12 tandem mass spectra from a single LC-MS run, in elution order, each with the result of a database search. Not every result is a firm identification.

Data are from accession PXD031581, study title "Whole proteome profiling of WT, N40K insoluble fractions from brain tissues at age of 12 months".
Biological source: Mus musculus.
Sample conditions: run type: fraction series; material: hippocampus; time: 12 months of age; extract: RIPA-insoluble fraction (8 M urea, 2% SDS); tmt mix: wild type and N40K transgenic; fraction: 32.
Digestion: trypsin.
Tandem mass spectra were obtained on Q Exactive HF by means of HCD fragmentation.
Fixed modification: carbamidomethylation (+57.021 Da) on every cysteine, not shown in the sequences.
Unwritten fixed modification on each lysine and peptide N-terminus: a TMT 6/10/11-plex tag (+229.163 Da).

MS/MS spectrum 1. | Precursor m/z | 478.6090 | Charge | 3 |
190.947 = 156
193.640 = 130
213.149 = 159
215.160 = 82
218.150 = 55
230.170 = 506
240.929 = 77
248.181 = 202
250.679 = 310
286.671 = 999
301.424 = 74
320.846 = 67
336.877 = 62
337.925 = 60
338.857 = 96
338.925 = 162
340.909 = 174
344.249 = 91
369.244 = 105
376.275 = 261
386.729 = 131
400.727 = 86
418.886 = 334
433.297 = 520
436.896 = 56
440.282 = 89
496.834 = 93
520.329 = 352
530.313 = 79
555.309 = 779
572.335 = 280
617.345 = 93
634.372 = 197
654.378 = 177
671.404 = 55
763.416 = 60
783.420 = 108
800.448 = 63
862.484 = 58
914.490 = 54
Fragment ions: 376.275 = y_1 +K, 433.297 = y_2 +G, 520.329 = y_3 +S, 634.372 = y_4 +N, 763.416 = y_5 +E, 862.484 = y_6 +V, 193.640 = b_1^2 +R, 572.335 = b_3 +AD, 286.671 = b_3^2, 671.404 = b_4 +V, 800.448 = b_5 +E, 400.727 = b_5^2, 914.490 = b_6 +N, 617.345 = y_4-NH3, 440.282 = b_2-NH3, 555.309 = b_3-NH3, 654.378 = b_4-NH3, 783.420 = b_5-NH3, 230.170 = cleaved tag
Proposed peptide: RADVENSGK
Confidence in the match: near certain
Chemical formula: C54[13C]8H106N16[15N]2O20; Calculated monoisotopic mass: 1432.8040 Da; Mass error: +0.8 ppm; Matched intensity: 65%; Order taken from the database: A2-D3

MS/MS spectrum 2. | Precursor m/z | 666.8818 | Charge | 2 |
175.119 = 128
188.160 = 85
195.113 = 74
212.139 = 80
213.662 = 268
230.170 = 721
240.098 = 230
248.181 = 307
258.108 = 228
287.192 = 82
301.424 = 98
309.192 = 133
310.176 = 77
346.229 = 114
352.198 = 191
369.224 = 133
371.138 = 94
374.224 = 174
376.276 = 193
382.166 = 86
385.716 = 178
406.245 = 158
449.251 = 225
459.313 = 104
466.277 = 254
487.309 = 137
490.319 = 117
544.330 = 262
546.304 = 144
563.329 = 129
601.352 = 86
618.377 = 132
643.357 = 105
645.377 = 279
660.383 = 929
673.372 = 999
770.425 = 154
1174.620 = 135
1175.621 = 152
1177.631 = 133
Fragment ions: 175.119 = y_1 +R, 369.224 = y_3 +PP, 466.277 = y_4 +P, 563.329 = y_5 +P, 660.383 = y_6 +P, 287.192 = b_1 +G, 374.224 = b_2 +S, 487.309 = b_3 +L, 544.330 = b_4 +G, 673.372 = b_5 +E, 770.425 = b_6 +P, 352.198 = y_3-NH3, 449.251 = y_4-NH3, 546.304 = y_5-NH3, 643.357 = y_6-NH3, 346.229 = a_2, 459.313 = a_3, 645.377 = a_5, 195.113 = internal PP, 230.170 = cleaved tag
Proposed peptide: GSLGEPPPPPR
Confidence in the match: near certain
Chemical formula: C57[13C]4H98N15[15N]O17; Calculated monoisotopic mass: 1331.7400 Da; Mass error: +6.8 ppm; Matched intensity: 64%; Order taken from the database: none

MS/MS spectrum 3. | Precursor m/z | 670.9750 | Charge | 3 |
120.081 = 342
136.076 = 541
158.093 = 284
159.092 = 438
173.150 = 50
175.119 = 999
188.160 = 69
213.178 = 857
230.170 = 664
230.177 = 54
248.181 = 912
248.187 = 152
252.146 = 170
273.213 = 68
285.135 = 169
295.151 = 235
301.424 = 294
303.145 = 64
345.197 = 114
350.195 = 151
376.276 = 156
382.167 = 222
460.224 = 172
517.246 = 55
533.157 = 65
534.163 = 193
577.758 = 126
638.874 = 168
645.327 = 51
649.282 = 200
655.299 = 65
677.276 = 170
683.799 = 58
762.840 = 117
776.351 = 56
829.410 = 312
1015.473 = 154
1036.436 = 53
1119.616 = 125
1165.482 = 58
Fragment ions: 175.119 = y_1 +R, 645.327 = y_4 +WFH, 829.410 = y_6 +PS, 1015.473 = y_8 +GE, 776.351 = y_12^2, 345.197 = b_1 +D, 460.224 = b_2 +D, 517.246 = b_3 +G, 677.276 = b_4 +C, 683.799 = b_10^2, 158.093 = y_1-NH3, 295.151 = y_2-NH3, 1036.436 = b_7-NH3, 1165.482 = b_8-NH3, 649.282 = a_4, 285.135 = internal FH, 655.299 = internal PSWFH, 120.081 = immonium F, 136.076 = immonium Y, 159.092 = immonium W, 230.170 = cleaved tag
Proposed peptide: DDGCYRGEPSWFHR
Confidence in the match: near certain
Chemical formula: C85[13C]4H124N25[15N]O26S; Calculated monoisotopic mass: 2009.9005 Da; Mass error: +1.3 ppm; Matched intensity: 56%; Order taken from the database: Y5-R6, G7-E8, P9-S10, W11-H13

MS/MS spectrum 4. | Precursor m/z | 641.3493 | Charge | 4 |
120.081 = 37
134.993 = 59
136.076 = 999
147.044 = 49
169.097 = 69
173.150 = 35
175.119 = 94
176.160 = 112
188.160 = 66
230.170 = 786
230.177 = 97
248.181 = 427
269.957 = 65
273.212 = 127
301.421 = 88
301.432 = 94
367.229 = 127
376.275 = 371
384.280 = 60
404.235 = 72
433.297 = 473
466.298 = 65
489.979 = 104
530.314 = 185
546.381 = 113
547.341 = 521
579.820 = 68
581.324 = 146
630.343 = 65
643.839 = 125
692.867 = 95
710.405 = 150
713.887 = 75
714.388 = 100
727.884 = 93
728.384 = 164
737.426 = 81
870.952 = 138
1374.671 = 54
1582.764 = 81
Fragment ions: 376.275 = y_1 +K, 433.297 = y_2 +G, 547.341 = y_3 +N, 710.405 = y_4 +Y, 367.229 = b_1 +H, 466.298 = b_2 +V, 581.324 = b_3 +D, 737.426 = b_4 +R, 643.839 = b_9^2, 727.884 = b_11^2 +PA, 530.314 = y_3-NH3, 630.343 = y_10-NH3^2, 169.097 = internal PA, 136.076 = immonium Y, 230.170 = cleaved tag, 728.384 = b_11^2 iso1
Proposed peptide: HVDRPPPEEPAIGDIYNGK
Confidence in the match: near certain
Chemical formula: C109[13C]8H182N28[15N]2O34; Calculated monoisotopic mass: 2561.3644 Da; Mass error: +1.4 ppm; Matched intensity: 66%; Order taken from the database: P5-E9, P10-A11, I12-I15

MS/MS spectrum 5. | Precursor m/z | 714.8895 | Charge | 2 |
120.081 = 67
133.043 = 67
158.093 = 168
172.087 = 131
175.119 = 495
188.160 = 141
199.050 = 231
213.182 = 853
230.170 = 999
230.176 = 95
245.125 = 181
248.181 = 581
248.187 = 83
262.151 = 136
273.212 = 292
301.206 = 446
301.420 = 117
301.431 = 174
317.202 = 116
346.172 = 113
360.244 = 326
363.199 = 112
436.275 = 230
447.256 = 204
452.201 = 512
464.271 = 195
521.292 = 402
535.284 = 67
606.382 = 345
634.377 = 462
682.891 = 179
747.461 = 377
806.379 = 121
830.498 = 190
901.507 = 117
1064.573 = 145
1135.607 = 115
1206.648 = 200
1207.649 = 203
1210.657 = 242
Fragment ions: 175.119 = y_1 +R, 262.151 = y_2 +S, 363.199 = y_3 +T, 535.284 = y_5 +AT, 301.206 = b_1 +A, 464.271 = b_2 +Y, 521.292 = b_3 +G, 634.377 = b_4 +I, 747.461 = b_5 +L, 158.093 = y_1-NH3, 245.125 = y_2-NH3, 346.172 = y_3-NH3, 901.507 = y_9-CH4SO, 1064.573 = y_10-CH4SO, 830.498 = b_6-CH4SO, 273.212 = a_1, 436.275 = a_2, 606.382 = a_4, 682.891 = precursor-CH4SO^2, 230.170 = cleaved tag
Proposed peptide: AYGILM[Oxidation]ATTSR
Confidence in the match: near certain
Chemical formula: C59[13C]4H106N15[15N]O19S; Calculated monoisotopic mass: 1427.7645 Da; Mass error: -0.1 ppm; Matched intensity: 55%; Order taken from the database: A7-T8

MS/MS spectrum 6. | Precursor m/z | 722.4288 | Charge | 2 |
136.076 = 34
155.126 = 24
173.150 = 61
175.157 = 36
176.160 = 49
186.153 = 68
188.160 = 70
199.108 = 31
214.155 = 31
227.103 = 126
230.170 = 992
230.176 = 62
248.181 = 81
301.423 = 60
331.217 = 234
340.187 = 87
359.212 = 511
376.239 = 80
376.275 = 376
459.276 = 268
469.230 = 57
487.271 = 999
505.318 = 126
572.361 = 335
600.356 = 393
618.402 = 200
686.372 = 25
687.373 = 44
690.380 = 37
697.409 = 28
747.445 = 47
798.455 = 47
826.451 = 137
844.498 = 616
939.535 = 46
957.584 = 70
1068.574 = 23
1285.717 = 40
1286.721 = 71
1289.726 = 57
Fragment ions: 376.275 = y_1 +K, 505.318 = y_2 +E, 618.402 = y_3 +L, 747.445 = y_4 +E, 844.498 = y_5 +P, 957.584 = y_6 +L, 359.212 = b_1 +E, 487.271 = b_2 +Q, 600.356 = b_3 +L, 697.409 = b_4 +P, 826.451 = b_5 +E, 939.535 = b_6 +L, 1068.574 = b_7 +E, 331.217 = a_1, 459.276 = a_2, 572.361 = a_3, 798.455 = a_5, 199.108 = internal PE-CO, 227.103 = internal PE, 340.187 = internal LPE, 469.230 = internal PELE, 230.170 = cleaved tag
Proposed peptide: EQLPELEK
Confidence in the match: near certain
Chemical formula: C59[13C]8H112N12[15N]2O20; Calculated monoisotopic mass: 1442.8386 Da; Mass error: +3.0 ppm; Matched intensity: 86%; Order taken from the database: none

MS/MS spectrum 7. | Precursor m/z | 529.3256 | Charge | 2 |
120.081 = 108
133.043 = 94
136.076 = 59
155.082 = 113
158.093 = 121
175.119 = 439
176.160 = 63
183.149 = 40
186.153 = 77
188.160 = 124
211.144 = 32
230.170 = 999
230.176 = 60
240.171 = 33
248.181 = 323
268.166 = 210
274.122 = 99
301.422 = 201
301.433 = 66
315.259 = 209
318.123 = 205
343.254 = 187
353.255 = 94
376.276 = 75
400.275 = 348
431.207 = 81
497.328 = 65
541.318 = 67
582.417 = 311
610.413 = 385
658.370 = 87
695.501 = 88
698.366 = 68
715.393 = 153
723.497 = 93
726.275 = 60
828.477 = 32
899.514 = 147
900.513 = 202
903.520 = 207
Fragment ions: 175.119 = y_1 +R, 658.370 = y_5, 715.393 = y_6 +G, 343.254 = b_1 +L, 400.275 = b_2 +G, 497.328 = b_3 +P, 610.413 = b_4 +L, 723.497 = b_5 +L, 158.093 = y_1-NH3, 318.123 = y_2-NH3, 431.207 = y_3-NH3, 698.366 = y_6-NH3, 315.259 = a_1, 582.417 = a_4, 695.501 = a_5, 268.166 = internal GPL, 133.043 = immonium C(cam), 230.170 = cleaved tag
Proposed peptide: LGPLLCR
Confidence in the match: near certain
Chemical formula: C44[13C]4H85N12[15N]O11S; Calculated monoisotopic mass: 1056.6317 Da; Mass error: +4.7 ppm; Matched intensity: 65%; Order taken from the database: none

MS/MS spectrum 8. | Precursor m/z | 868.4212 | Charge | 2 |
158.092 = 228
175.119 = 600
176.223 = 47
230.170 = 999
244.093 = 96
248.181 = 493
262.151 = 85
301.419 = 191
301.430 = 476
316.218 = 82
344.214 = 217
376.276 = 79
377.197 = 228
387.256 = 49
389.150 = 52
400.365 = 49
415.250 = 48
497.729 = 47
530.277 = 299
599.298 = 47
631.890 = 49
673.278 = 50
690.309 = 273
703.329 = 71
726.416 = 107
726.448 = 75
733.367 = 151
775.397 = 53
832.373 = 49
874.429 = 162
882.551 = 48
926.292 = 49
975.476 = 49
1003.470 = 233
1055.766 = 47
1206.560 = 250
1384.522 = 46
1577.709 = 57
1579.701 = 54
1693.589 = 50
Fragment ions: 175.119 = y_1 +R, 377.197 = y_3 +AM, 733.367 = y_6 +LNE, 1206.560 = y_10, 344.214 = b_1 +N, 415.250 = b_2 +A, 530.277 = b_3 +D, 690.309 = b_4 +C, 874.429 = b_6 +LA, 1003.470 = b_7 +E, 158.092 = y_1-NH3, 673.278 = b_4-NH3, 316.218 = a_1, 387.256 = a_2, 975.476 = a_7, 244.093 = internal NE, 389.150 = internal DCL, 230.170 = cleaved tag
Proposed peptide: NADCLAELNEAMR
Confidence in the match: near certain
Chemical formula: C67[13C]4H119N20[15N]O25S2; Calculated monoisotopic mass: 1734.8232 Da; Mass error: +2.7 ppm; Matched intensity: 64%; Order taken from the database: L5-A6, L8-E10, A11-M12

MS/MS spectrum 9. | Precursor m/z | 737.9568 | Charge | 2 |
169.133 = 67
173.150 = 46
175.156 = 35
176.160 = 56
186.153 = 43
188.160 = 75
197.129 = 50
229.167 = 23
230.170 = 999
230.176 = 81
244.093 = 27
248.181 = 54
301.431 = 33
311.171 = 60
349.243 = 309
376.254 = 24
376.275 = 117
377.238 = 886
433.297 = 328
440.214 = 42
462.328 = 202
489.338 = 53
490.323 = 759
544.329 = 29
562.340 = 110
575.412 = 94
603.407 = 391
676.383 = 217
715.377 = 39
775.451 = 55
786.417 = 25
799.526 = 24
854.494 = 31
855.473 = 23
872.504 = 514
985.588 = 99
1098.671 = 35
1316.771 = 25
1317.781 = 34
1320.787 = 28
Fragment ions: 376.275 = y_1 +K, 433.297 = y_2 +G, 562.340 = y_3 +E, 676.383 = y_4 +N, 775.451 = y_5 +V, 872.504 = y_6 +P, 985.588 = y_7 +L, 1098.671 = y_8 +I, 377.238 = b_1 +F, 490.323 = b_2 +I, 603.407 = b_3 +L, 799.526 = b_5 +PV, 544.329 = y_3-H2O, 854.494 = y_6-H2O, 855.473 = y_6-NH3, 349.243 = a_1, 462.328 = a_2, 575.412 = a_3, 169.133 = internal PV-CO, 197.129 = internal PV, 244.093 = internal NE, 311.171 = internal PVN, 440.214 = internal PVNE, 230.170 = cleaved tag
Proposed peptide: FILPVNEGK
Confidence in the match: near certain
Chemical formula: C64[13C]8H117N13[15N]2O17; Calculated monoisotopic mass: 1473.8961 Da; Mass error: +2.0 ppm; Matched intensity: 89%; Order taken from the database: none

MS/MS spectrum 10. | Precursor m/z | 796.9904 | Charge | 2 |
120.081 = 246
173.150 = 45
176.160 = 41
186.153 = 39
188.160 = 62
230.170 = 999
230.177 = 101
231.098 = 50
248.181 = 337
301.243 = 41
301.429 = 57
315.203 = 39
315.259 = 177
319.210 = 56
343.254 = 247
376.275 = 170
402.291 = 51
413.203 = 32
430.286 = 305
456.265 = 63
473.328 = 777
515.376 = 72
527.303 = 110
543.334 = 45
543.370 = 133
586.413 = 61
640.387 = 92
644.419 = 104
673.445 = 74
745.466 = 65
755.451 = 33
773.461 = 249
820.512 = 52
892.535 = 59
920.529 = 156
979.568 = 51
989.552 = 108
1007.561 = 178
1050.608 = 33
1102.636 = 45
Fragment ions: 376.275 = y_1 +K, 473.328 = y_2 +P, 586.413 = y_3 +L, 673.445 = y_4 +S, 820.512 = y_5 +F, 1050.608 = y_7 +TE, 343.254 = b_1 +L, 430.286 = b_2 +S, 543.370 = b_3 +L, 644.419 = b_4 +T, 773.461 = b_5 +E, 920.529 = b_6 +F, 1007.561 = b_7 +S, 755.451 = b_5-H2O, 989.552 = b_7-H2O, 1102.636 = b_8-H2O, 315.259 = a_1, 402.291 = a_2, 515.376 = a_3, 745.466 = a_5, 892.535 = a_6, 979.568 = a_7, 231.098 = internal TE, 120.081 = immonium F, 230.170 = cleaved tag
Proposed peptide: LSLTEFSLPK
Confidence in the match: near certain
Chemical formula: C69[13C]8H127N13[15N]2O20; Calculated monoisotopic mass: 1591.9591 Da; Mass error: +4.5 ppm; Matched intensity: 79%; Order taken from the database: none

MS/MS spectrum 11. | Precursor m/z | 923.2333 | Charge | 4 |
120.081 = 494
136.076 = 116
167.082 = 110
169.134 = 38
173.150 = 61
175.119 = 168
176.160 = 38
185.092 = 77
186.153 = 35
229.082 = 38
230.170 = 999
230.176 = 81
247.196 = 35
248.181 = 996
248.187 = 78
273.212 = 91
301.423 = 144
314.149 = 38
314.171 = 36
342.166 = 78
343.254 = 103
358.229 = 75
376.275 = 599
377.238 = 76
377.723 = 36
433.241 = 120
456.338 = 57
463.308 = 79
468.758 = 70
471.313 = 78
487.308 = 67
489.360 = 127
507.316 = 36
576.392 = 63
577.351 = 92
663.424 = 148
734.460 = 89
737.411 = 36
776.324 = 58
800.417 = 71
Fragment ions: 376.275 = y_1 +K, 489.360 = y_2 +L, 576.392 = y_3 +S, 663.424 = y_4 +S, 734.460 = y_5 +A, 358.229 = b_1 +Q, 471.313 = b_2 +L, 737.411 = b_4 +HE, 433.241 = b_5^2 +Q, 468.758 = b_6^2 +A, 120.081 = immonium F, 230.170 = cleaved tag
Proposed peptide: QLHEQAM[Oxidation]QFGQLLTHLDTTQQMMASSLK
Confidence in the match: long shot
Also possible: QLHEQAMQFGQLLTHLDTTQQM[Oxidation]MASSLK, long shot; QLHEQAMQFGQLLTHLDTTQQMM[Oxidation]ASSLK, long shot
Localization is not certain.

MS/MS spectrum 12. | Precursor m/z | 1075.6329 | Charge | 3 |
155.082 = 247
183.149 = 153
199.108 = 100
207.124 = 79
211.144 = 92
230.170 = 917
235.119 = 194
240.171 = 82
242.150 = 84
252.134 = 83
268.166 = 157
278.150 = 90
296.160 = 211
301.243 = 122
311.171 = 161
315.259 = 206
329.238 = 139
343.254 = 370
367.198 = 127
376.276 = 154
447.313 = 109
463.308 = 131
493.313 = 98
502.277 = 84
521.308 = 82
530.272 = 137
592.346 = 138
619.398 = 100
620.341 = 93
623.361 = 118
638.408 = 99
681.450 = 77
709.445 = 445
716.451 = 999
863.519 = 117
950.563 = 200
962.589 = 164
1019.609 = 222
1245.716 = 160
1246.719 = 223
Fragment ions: 376.276 = y_1 +K, 463.308 = y_2 +S, 619.398 = y_4 +GV, 716.451 = y_5 +P, 950.563 = y_7 +PH, 1245.716 = y_10 +PPT, 623.361 = y_10^2, 343.254 = b_1 +L, 638.408 = b_4 +PPT, 709.445 = b_5 +A, 863.519 = b_7 +PG, 962.589 = b_8 +V, 1019.609 = b_9 +G, 1246.719 = b_23-NH3^2, 315.259 = a_1, 681.450 = a_5, 155.082 = internal PG, 183.149 = internal PL-CO, 199.108 = internal PT, 207.124 = internal PH-CO, 211.144 = internal PL, 235.119 = internal PH, 242.150 = internal LQ, 268.166 = internal GPL, 278.150 = internal PPT-H2O, 296.160 = internal PPT, 311.171 = internal PGVG, 367.198 = internal PPTA, 521.308 = internal PGVGPL, 530.272 = internal PPTPH, 230.170 = cleaved tag
Proposed peptide: LPPTAPGVGPLLLQLGPEPPTPHPGVSK
Confidence in the match: very likely
Chemical formula: C145[13C]8H248N34[15N]2O39; Calculated monoisotopic mass: 3223.8739 Da; Mass error: +0.9 ppm; Matched intensity: 87%; Order taken from the database: P2-T4, P6-G7, P10-E18, P19-T21, P22-H23, G25-V26